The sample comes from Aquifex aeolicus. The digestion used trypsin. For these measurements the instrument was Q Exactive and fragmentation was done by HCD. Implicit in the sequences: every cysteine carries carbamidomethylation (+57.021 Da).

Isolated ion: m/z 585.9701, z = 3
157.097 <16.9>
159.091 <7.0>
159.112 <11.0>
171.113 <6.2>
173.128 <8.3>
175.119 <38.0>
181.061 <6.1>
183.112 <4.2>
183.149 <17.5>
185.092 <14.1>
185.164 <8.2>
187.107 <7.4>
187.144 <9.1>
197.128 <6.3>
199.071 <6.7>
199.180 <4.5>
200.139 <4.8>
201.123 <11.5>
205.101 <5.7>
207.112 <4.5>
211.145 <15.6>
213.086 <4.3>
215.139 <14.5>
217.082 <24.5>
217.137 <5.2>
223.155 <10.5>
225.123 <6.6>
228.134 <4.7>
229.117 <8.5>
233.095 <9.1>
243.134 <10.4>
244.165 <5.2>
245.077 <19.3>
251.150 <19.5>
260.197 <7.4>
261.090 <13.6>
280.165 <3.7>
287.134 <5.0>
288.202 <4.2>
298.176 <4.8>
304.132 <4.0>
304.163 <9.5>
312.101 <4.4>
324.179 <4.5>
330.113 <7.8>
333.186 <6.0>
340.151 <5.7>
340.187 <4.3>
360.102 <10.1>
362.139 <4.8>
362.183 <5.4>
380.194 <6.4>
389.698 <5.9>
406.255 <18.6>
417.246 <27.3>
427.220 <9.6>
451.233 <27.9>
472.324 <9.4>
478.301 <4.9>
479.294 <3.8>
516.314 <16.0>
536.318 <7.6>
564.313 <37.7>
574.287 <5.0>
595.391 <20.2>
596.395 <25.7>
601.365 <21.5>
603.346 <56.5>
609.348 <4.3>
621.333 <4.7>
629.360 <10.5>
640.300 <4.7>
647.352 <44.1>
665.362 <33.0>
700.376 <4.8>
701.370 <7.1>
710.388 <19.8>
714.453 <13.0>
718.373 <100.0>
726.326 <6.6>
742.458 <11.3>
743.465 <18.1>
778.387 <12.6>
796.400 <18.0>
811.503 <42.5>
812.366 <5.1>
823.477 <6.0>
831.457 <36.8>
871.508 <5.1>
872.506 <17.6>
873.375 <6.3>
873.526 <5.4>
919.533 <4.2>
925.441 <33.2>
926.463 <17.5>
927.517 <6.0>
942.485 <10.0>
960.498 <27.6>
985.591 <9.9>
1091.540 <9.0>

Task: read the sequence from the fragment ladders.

Neutral mass 1754.888 Da (precursor m/z 585.9701, 3+).

Take water plus a proton (19.018) as the start and read the y series from the C-terminus:
y1 175.119: +156.101 = R
y2 304.163: +129.044 = E
y3 417.246: +113.083 = L/I
y4 516.314: +99.068 = V
y5 603.346: +87.032 = S
y6 718.373: +115.027 = D
y7 831.457: +113.084 = L/I
y8 960.498: +129.041 = E
y9 1091.540: +131.042 = M
What is left from the last y ion to MH+: 664.36 = a gap, not read here

b ions read from the N-terminal end; the starting point is a proton (1.007):
b2 251.150: +250.143 = a gap that fits H + L/I (order open)
b3 380.194: +129.044 = E
b4 451.233: +71.039 = A
b5 564.313: +113.080 = L/I
b6 665.362: +101.049 = T
b7 796.400: +131.038 = M
b8 925.441: +129.041 = E

What the steps support is [250.143]EALTMELDSVLER; they leave the rest open. I and L are not distinguished.

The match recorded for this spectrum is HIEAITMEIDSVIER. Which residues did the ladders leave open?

Gap 250.143 -> HI (250.143)
The whole peptide comes to 1754.887 Da, against 1754.888 measured.

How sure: firm
Marked peaks:
| m/z | ion |
|---|---|
| 159.112 | internal-SV-CO |
| 175.119 | y1 |
| 187.107 | internal-SV |
| 187.144 | internal-IT-CO |
| 197.128 | internal-IT-H2O |
| 201.123 | internal-ID-CO |
| 205.101 | internal-TM-CO |
| 215.139 | internal-IT |
| 223.155 | a2 |
| 225.123 | internal-IE-H2O |
| 229.117 | internal-ID |
| 233.095 | internal-TM |
| 243.134 | internal-IE |
| 251.150 | b2 |
| 261.090 | internal-ME |
| 287.134 | y2-NH3 |
| 304.163 | y2 |
| 324.179 | b6-H2O(2+) |
| 333.186 | b6(2+) |
| 362.139 | internal-TME |
| 362.183 | b3-H2O |
| 380.194 | b3 |
| 389.698 | b7-H2O(2+) |
| 417.246 | y3 |
| 451.233 | b4 |
| 516.314 | y4 |
| 536.318 | a5 |
| 564.313 | b5 |
| 603.346 | y5 |
| 647.352 | b6-H2O |
| 665.362 | b6 |
| 718.373 | y6 |
| 778.387 | b7-H2O |
| 796.400 | b7 |
| 831.457 | y7 |
| 925.441 | b8 |
| 942.485 | y8-H2O |
| 960.498 | y8 |
| 1091.540 | y9 |